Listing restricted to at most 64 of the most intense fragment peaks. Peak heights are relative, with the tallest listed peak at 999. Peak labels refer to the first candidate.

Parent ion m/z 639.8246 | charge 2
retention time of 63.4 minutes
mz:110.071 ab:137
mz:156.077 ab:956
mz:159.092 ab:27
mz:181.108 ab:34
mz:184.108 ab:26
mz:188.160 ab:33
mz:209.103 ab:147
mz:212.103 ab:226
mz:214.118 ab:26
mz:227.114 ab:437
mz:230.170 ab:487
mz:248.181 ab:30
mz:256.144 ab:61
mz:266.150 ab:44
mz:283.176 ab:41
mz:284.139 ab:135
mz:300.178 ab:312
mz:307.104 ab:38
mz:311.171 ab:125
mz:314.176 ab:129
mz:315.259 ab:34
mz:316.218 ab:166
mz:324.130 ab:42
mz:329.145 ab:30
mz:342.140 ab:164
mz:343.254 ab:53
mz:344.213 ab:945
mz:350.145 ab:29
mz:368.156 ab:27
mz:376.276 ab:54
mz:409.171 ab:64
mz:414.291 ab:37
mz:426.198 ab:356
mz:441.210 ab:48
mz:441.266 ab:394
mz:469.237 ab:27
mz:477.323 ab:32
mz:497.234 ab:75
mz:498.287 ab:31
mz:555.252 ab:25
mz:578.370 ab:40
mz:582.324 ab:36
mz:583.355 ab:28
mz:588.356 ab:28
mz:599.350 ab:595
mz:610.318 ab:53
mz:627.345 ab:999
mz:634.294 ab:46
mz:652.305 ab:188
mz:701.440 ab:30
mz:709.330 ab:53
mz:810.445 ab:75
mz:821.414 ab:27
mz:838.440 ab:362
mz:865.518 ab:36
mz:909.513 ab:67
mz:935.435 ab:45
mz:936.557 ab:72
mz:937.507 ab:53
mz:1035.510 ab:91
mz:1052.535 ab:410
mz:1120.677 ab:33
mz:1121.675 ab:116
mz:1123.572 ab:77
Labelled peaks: {"y1": 156.077, "y2": 227.114, "y3": 342.140, "y4": 441.210, "y5": 555.252, "y6": 652.305, "y8": 935.435, "b1": 344.213, "b2": 441.266, "b3": 627.345, "b5": 838.440, "b6": 937.507, "b7": 1052.535, "b8": 1123.572, "y2-H2O": 209.103, "y3-H2O": 324.130, "y4-H2O++": 212.103, "y6-H2O": 634.294, "b3-NH3": 610.318, "b5-NH3": 821.414, "b7-NH3": 1035.510, "a1": 316.218, "a3": 599.350, "a5": 810.445, "a6": 909.513, "internal NV": 214.118, "internal PW-CO": 256.144, "internal PW": 284.139, "internal PNV": 311.171, "internal NVD": 329.145, "internal PNVD": 426.198, "internal PNVDA": 497.234, "internal PWPNVD": 709.330, "imm H": 110.071, "imm W": 159.092, "whole tag": 230.170}
Sequence: [TMT6plex]-NPWPNVDAH, very strong, 99%
Mods: a TMT 6/10/11-plex tag on the N-terminus
Chemical formula: C55[13C]4H84N15[15N]O16
Monoisotopic mass: 1277.6356 Da
Error: -0.7 ppm
Explained intensity: 85%
Backbone bonds with an ion: 8 of 8
Order not fixed by the main ion series: none

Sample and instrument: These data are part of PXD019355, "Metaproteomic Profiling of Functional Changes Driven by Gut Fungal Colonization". The sample is from Mus musculus. The sample: material: jejunal tissue. Cleavage enzyme: trypsin. The instrument was Orbitrap Fusion Lumos, and the fragmentation method was HCD.